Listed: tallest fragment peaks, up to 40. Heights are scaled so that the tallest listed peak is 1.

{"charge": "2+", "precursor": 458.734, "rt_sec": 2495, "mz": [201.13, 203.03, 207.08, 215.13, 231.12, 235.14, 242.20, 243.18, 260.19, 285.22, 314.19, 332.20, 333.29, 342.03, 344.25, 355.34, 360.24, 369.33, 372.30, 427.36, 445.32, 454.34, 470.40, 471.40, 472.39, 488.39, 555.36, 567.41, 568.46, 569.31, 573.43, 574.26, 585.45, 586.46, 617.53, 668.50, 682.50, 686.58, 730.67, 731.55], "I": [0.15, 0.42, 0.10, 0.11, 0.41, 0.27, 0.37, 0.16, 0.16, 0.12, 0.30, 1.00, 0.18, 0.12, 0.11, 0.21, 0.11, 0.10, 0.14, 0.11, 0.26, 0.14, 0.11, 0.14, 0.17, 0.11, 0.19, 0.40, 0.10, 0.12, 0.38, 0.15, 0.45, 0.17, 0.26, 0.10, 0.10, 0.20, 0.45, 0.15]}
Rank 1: DDLKLPTD, probability 99%
Modifications: none
Chemical formula: C39H65N9O16
Cleavages seen: 5 of 7
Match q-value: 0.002
Measured neutral mass: 915.453 Da
Specificity: one end was not made by the enzyme
Residues whose order the peaks leave open: T7-D8
Fragment ions: 332.20 is y3, 585.45 is b5, 203.03 is a2, 231.12 is b2, 567.41 is b5-H2O, 573.43 is y5, 314.19 is y3-H2O, 235.14 is y2, 445.32 is y4, 686.58 is y6, 555.36 is y5-H2O, 586.46 is b5 M+1, 472.39 is b4, 574.26 is y5 M+1, 454.34 is b4-H2O, 344.25 is b3, 682.50 is b6, 568.46 is b5-H2O M+1, 668.50 is y6-H2O

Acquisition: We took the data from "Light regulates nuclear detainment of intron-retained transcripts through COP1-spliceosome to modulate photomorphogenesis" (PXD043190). Organism(s): Arabidopsis thaliana. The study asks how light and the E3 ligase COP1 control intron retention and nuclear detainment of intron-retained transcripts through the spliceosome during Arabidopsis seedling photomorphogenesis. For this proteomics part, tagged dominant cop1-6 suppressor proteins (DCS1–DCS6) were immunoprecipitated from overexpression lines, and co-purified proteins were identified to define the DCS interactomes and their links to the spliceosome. Conditions of this sample: genotype: DCS4 overexpression (Flag tag); treatment: immunoprecipitation bait DCS4 (Flag tag). Peptides were produced with trypsin as the protease. Data were collected with HCD fragmentation on Orbitrap Fusion. The fragment scans are low resolution (about ±0.5 m/z).